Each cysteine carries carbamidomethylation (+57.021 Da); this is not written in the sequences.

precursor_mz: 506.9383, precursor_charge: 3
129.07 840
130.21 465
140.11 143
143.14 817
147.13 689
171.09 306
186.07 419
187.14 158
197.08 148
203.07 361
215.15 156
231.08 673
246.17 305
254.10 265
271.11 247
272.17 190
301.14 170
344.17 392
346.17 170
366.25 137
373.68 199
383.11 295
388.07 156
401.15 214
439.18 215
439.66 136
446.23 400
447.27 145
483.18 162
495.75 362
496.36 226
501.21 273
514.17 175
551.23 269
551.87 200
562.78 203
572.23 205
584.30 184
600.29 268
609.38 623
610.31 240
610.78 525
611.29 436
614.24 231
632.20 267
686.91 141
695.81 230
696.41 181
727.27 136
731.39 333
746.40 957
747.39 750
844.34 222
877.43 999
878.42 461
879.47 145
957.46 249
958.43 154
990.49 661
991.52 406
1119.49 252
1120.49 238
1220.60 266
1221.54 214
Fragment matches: {"147.13": "y1 +K", "246.17": "y2 +V", "446.23": "y4 +SL", "609.38": "y5 +Y", "746.40": "y6 +H", "373.68": "y6^2", "877.43": "y7 +M", "439.18": "y7^2", "990.49": "y8 +L", "495.75": "y8^2", "1119.49": "y9 +E", "1220.60": "y10 +T", "610.78": "y10^2", "695.81": "y12^2 +GL", "731.39": "y13^2 +A", "129.07": "b2 +GA", "186.07": "b3 +G", "551.23": "y9-18^2", "271.11": "a4", "686.91": "b13^2 or y12-18^2", "447.27": "y4 isotope", "610.31": "y5 isotope", "878.42": "y7 isotope", "991.52": "y8 isotope", "1221.54": "y10 isotope"}
Peptide candidates: {"GAGLTELMHYSLVK": 0.99}
Intensity explained: 50% | Source protein: Phenylalanine--tRNA ligase beta subunit (pheT, Q113M0) | Neutral mass: 1517.793 Da

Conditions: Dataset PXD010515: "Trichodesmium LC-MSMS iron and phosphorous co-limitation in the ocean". The analysed material came from Trichodesmium erythraeum IMS101. Sample conditions: strain: IMS101. Protein cleavage by trypsin. What were the spectra measured on? Orbitrap Fusion. Fragments were measured at unit resolution, so match them within 0.5 m/z.